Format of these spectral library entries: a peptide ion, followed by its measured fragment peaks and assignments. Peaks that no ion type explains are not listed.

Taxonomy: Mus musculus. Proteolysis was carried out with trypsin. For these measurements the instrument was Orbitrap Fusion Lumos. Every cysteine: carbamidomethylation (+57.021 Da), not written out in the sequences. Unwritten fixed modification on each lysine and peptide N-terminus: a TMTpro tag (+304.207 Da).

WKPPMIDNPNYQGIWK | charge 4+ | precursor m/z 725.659
1965.0507 <657> b_11
1948.0306 <293> b_11-NH3
1801.9858 <1740> b_10
1783.9626 <597> b_10-H2O
1687.9460 <840> b_9
1590.8922 <8643> b_8
1573.8696 <803> b_8-NH3
1562.8976 <927> a_8
1476.8503 <6172> b_7
1361.8239 <2145> b_6
1333.8270 <578> a_6
1248.7399 <5752> b_5
1220.7450 <1478> a_5
1020.6471 <774> b_3
935.5598 <348> y_5
923.5937 <10000> b_2
918.5347 <487> y_5-NH3
895.5994 <1106> a_2
807.5029 <2329> y_4
750.4814 <651> y_3
668.3060 <1354> int. PPMIDN
637.3982 <9263> y_2
620.3717 <1705> y_2-NH3
554.2633 <1309> int. PPMID
491.2928 <1520> b_1
451.3193 <5615> y_1
375.1656 <1021> int. PNY
349.1500 <370> int. YQG
305.2140 <1545> intact tag
292.1286 <392> int. YQ
212.1026 <1708> int. NP
186.0868 <317> int. QG
184.1077 <427> int. NP-CO
159.0913 <1388> imm W
136.0754 <2031> imm Y
P(correct): 99%

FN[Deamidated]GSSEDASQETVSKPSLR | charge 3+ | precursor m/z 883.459
2648.3599 <7117> precursor
1606.9026 <1385> y_12
1535.8658 <3689> y_11
1448.8267 <1760> y_10
1320.7773 <3838> y_9
1237.6185 <3134> b_18++
1200.5308 <1615> b_9
1191.7338 <4583> y_8
1113.4989 <1162> b_8
1090.6863 <1929> y_7
1042.4615 <5873> b_7
1041.5350 <914> y_17++
991.6181 <6406> y_6
974.5938 <752> y_6-NH3
927.4355 <2385> b_6
904.5889 <1962> y_5
877.7867 <868> precursor-NH3+++
803.9552 <1021> y_12++
798.3942 <2051> b_5
780.3824 <1992> b_5-H2O
711.3615 <4107> b_4
693.3516 <961> b_4-H2O
624.3298 <2980> b_3
567.3087 <4944> b_2
520.3387 <1184> int. SK
502.3299 <640> int. SK-H2O
496.3134 <669> y_6++
472.2866 <10000> y_4
455.2599 <2368> y_4-NH3
454.2760 <769> y_4-H2O
452.2820 <3269> b_1
424.2867 <1950> a_1
332.1078 <1150> int. SED
305.2134 <5776> intact tag
216.0971 <872> int. SQ
185.0916 <926> int. PS
175.1183 <4035> y_1
158.0919 <837> y_1-NH3
120.0803 <1167> imm F
P(correct): 99%

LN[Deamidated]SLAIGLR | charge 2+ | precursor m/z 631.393
1261.7864 <3207> precursor
974.5814 <484> b_7
917.5612 <287> b_6
844.4870 <3629> y_8
827.4601 <564> y_8-NH3
826.4761 <330> y_8-H2O
804.4774 <1265> b_5
776.4822 <618> a_5
733.4404 <627> b_4
729.4604 <10000> y_7
711.4506 <344> y_7-H2O
642.4289 <295> y_6
620.3566 <539> b_3
602.3444 <292> b_3-H2O
533.3246 <1499> b_2
529.3449 <306> y_5
458.3080 <373> y_4
441.2814 <460> y_4-NH3
418.2977 <4933> b_1
390.3029 <2203> a_1
387.1868 <463> int. N[Deamidated]SLA
345.2238 <425> y_3
328.1974 <761> y_3-NH3
305.2139 <2438> intact tag
272.1599 <428> int. SLA
271.1747 <351> y_2-NH3
254.1482 <386> int. SLA-H2O
201.1229 <364> int. SL
175.1185 <2418> y_1
171.1124 <294> int. IG
158.0920 <587> y_1-NH3
143.1175 <356> int. IG-CO
P(correct): 99%